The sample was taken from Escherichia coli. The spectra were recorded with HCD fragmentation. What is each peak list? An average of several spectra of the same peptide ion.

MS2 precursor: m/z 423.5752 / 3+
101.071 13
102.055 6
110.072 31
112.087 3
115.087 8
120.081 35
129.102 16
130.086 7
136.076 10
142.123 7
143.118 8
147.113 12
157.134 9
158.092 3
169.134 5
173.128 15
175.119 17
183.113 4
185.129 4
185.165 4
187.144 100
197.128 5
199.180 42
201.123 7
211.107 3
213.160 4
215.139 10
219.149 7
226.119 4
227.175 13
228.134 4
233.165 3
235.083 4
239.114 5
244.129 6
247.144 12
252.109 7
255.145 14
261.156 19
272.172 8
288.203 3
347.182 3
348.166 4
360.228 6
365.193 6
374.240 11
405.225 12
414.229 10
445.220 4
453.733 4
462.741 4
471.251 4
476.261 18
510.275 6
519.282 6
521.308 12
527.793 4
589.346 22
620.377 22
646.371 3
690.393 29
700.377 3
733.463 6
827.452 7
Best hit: TILNHTLGFPR
Confidence: moderate, 75%
Close rivals: TIINHTLGFPR - very low, 25%
Assignments, assuming the first: H immonium 110.072 | R-NH3 immonium 112.087 | F immonium 120.081 | y1-NH3 158.092 | y1 175.119 | a2 187.144 | b2-H2O 197.128 | IL-CO internal 199.180 | b2 215.139 | IL internal 227.175 | LN internal 228.134 | HT internal 239.114 | NH internal 252.109 | y2-NH3 255.145 | y2 272.172 | LNH internal 365.193 | y7-H2O++ 405.225 | y7++ 414.229 | y8-NH3++ 462.741 | y8++ 471.251 | y4 476.261 | y9-NH3++ 519.282 | y9++ 527.793 | y5 589.346 | y6 690.393 | y7 827.452